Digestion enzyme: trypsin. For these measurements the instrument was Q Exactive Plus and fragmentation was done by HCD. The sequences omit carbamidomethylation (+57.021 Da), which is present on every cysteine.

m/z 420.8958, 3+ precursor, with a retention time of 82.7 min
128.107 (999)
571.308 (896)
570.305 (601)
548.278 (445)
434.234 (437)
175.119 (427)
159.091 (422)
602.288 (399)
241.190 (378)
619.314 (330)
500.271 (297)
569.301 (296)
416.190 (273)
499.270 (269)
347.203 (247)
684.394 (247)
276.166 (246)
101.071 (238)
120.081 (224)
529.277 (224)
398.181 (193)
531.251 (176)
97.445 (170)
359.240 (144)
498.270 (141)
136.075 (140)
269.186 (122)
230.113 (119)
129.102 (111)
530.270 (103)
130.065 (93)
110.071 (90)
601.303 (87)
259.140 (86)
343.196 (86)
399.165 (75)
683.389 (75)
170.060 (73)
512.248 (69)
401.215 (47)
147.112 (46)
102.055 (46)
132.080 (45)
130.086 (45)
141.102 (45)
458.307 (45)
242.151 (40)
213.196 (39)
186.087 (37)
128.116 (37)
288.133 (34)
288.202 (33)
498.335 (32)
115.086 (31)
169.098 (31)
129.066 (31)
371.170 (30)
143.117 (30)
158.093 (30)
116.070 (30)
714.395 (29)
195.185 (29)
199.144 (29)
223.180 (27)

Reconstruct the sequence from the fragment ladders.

The neutral mass is 1259.666 Da for the 3+ precursor at m/z 420.8958.

y series from the C-terminal end, starting value H2O + H+ (19.018):
y1 175.119: +156.101 = R
y2 276.166: +101.047 = T
y3 347.203: +71.037 = A
y4 434.234: +87.031 = S
y5 548.278: +114.044 = N
y6 619.314: +71.036 = A
Last y ion to MH+: 641.36 = a gap, not read here

b ladder from the N-terminus, baseline proton = 1.007:
b2 288.133: +287.126 = a mass that would fit M + R, or T + W
b3 416.190: +128.057 = Q
b4 529.277: +113.087 = L/I

b 529.277 plus y 619.314 differs from the neutral mass plus two protons by 113.09 = L/I

So far the sequence reads [287.126 Da]QLLANSATR, with masses in place of the unread parts. Mass does not tell L from I, so L stands for either.

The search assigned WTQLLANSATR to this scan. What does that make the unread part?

287.126 = WT (calculated 287.127)
Whole peptide: calculated 1259.662 Da, measured 1259.666.

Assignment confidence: 99%
Identified fragments: imm. Q at 101.071 | y1-NH3 at 158.093 | imm. W at 159.091 | y1 at 175.119 | y2-NH3 at 259.140 | y2 at 276.166 | b2 at 288.133 | int TQL at 343.196 | y3 at 347.203 | b3-H2O at 398.181 | b3-NH3 at 399.165 | b3 at 416.190 | y4 at 434.234 | b4-NH3 at 512.248 | b4 at 529.277 | y5-H2O at 530.270 | y5-NH3 at 531.251 | y5 at 548.278 | y6-H2O at 601.303 | y6-NH3 at 602.288 | y6 at 619.314 | y7-H2O at 714.395